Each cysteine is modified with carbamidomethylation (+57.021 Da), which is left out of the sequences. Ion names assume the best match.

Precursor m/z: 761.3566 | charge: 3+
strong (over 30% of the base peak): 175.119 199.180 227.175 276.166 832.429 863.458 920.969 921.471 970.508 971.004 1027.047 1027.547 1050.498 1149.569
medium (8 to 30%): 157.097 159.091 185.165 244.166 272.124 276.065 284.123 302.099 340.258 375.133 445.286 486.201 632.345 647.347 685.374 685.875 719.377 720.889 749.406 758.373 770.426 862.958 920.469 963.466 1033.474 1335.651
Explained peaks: no assignments
Top hit: no peptide assigned

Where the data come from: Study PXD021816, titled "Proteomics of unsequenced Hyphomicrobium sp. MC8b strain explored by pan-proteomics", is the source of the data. Biological source: Hyphomicrobium sp. MC8b. Recorded for this sample: strain: MC8b; material: cells; medium: mineral minimal medium; time: exponential phase; genome: PRJEB40967. The protease here was trypsin. Instrument: Q Exactive HF.